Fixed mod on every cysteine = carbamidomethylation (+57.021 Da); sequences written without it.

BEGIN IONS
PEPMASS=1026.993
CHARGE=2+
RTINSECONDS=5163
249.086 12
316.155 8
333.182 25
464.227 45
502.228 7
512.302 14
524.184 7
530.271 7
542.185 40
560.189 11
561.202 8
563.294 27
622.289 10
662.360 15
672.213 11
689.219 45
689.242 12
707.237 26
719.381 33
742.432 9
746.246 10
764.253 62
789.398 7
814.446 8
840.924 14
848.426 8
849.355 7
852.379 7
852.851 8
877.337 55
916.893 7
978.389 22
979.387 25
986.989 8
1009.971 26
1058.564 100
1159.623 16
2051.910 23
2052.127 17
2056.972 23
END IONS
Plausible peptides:
1. CVDTTM(+15.99)GLTPLEGVVMGTR [0.99]
Molecular formula: C84H145N23O30S3; Share of listed intensity explained: 33%
Annotation: 1058.564 -> y10 | 464.227 -> y4 | 719.381 -> y7 | 563.294 -> y5 | 333.182 -> y3 | 1159.623 -> y11 | 662.360 -> y6 | 848.426 -> y8 | 789.398 -> y15++

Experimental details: The proteins had been digested by trypsin.